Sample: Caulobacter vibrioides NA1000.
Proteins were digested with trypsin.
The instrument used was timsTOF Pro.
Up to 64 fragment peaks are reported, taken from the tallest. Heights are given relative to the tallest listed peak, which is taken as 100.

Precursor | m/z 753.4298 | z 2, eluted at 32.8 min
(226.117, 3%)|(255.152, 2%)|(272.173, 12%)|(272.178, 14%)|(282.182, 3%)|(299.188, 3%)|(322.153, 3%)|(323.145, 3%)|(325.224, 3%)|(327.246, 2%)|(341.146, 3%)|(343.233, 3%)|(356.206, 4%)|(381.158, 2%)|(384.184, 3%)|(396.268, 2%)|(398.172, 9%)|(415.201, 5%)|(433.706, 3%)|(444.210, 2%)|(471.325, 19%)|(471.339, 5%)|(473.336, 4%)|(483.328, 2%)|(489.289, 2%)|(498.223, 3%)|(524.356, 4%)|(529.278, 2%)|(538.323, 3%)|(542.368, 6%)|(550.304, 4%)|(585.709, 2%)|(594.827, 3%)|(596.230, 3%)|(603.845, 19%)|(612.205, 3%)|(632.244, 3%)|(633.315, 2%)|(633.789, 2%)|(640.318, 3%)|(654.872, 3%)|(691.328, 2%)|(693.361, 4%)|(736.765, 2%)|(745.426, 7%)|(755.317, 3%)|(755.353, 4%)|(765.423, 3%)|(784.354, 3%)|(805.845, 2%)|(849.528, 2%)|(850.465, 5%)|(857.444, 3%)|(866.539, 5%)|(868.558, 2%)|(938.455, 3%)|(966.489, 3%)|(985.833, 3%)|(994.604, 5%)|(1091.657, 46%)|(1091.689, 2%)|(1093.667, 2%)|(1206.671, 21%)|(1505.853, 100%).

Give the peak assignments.
* 1505.853 = parent
* 1091.657 = y(10)
* 1206.671 = y(11)
* 603.845 = y(11)++
* 471.325 = y(4)
* 272.178 = a(2)
* 542.368 = y(5)
* 994.604 = y(9)
* 866.539 = y(8)
* 415.201 = b(3)
* 341.146 = int(DPQ)
* 325.224 = int(PVK)
* 282.182 = int(PIA)
* 640.318 = b(5)
* 849.528 = y(8)-NH3
* 489.289 = y(9)-NH3++

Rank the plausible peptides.
WIDPQNPIAPVKK
Certainty: 0.99

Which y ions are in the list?
y4, y5, y8, y9, y10 and y11.